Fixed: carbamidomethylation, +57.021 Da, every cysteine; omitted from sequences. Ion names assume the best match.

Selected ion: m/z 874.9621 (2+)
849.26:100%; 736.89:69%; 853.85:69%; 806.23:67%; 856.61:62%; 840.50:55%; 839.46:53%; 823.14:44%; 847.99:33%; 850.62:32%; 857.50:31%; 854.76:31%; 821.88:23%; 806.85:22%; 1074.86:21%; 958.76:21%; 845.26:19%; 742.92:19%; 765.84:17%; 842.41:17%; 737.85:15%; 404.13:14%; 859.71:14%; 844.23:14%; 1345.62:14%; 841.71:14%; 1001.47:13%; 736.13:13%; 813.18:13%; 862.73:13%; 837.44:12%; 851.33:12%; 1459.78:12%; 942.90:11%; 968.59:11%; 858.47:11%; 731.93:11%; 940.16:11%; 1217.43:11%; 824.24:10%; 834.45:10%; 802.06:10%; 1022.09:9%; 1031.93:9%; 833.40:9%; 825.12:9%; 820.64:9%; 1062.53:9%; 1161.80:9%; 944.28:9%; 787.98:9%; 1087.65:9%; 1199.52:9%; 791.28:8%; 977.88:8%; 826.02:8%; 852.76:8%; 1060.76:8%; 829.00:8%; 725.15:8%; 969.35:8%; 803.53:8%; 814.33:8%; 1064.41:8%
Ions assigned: none
Best candidate: unidentified
Precursor neutral mass: 1747.910 Da

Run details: Digestion was done with trypsin. Peptide fragmentation: CID. Fragment masses are of low resolution, good to about 0.5 m/z.